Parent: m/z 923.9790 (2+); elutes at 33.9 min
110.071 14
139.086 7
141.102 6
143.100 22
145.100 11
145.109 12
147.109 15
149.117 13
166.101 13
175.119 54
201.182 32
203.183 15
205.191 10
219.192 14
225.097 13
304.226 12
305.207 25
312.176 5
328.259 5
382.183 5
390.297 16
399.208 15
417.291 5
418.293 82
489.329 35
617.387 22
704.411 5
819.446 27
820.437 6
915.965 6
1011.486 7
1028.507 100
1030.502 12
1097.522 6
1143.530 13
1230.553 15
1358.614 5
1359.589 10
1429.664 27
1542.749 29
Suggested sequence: [iTRAQ8plex]-LAQSN[Deamidated]GWGVMVSHR
Confidence: near certain
Modified residues: an iTRAQ 8-plex tag on the N-terminus and deamidation on N5; Formula: C73[13C]7H127N24[15N]O23S; Calculated monoisotopic mass: 1845.9463 Da; Error: -1.5 ppm; Explained intensity: 62%; Backbone bonds with an ion: 8 of 13; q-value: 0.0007
Peak labels: imm(H) 110.071, y_1 175.119, int SH 225.097, y_2 312.176, y_3-NH3 382.183, a_1 390.297, y_3 399.208, b_1 418.293, b_2 489.329, b_3 617.387, b_4 704.411, b_5 819.446, y_9-NH3 1011.486, y_9 1028.507, y_10 1143.530, y_11 1230.553, y_12 1358.614, y_13 1429.664

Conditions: Protein digestion was performed with trypsin. Acquired on Q Exactive.